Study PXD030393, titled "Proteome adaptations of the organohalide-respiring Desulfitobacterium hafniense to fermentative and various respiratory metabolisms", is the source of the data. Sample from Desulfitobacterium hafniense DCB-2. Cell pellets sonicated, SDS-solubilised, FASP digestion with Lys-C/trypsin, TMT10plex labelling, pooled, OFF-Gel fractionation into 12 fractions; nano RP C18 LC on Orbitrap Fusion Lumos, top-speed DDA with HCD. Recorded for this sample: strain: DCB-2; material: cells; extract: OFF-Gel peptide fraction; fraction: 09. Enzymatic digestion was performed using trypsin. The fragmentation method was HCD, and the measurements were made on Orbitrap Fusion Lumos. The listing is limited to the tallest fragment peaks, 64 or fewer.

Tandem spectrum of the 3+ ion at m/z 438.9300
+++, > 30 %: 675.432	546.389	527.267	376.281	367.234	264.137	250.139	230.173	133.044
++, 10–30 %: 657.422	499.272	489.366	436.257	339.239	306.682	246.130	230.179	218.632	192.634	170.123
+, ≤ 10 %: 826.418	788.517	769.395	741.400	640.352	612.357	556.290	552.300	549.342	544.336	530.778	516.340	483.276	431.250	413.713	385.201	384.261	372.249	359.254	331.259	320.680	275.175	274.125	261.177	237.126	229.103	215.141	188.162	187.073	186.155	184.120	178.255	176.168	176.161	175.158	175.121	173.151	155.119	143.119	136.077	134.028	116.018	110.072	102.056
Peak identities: 102.056 is E immonium | 110.072 is H immonium | 133.044 is C(cam) immonium | 184.120 is b1²⁺ | 187.073 is internal EG | 230.173 is intact tag | 246.130 is internal C[Carbamidomethyl]L-CO | 264.137 is b2²⁺ | 274.125 is internal C[Carbamidomethyl]L | 320.680 is b3²⁺ | 339.239 is a1 | 359.254 is y1-NH3 | 367.234 is b1 | 376.281 is y1 | 385.201 is b4²⁺ | 413.713 is b5²⁺ | 489.366 is y2 | 499.272 is a2 | 527.267 is b2 | 546.389 is y3 | 612.357 is a3 | 640.352 is b3 | 657.422 is y4-H2O | 675.432 is y4 | 741.400 is a4 | 769.395 is b4 | 788.517 is y5 | 826.418 is b5
Best match: [TMT6plex]-HC[Carbamidomethyl]LEGLK[TMT6plex] 99%
PTMs: a TMT 6/10/11-plex tag on the N-terminus, carbamidomethylation on C2 and a TMT 6/10/11-plex tag on K7; Elemental formula: C52[13C]8H101N13[15N]2O15S; Calculated mass: 1313.7531 Da; Mass error: +11.4 ppm; Matched intensity: 73%; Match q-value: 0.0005; Source protein: Ornithine carbamoyltransferase (Dhaf_0794, B8FWX1); Residues: 155-161; Species: Desulfitobacterium hafniense; Order not fixed by the main ion series: none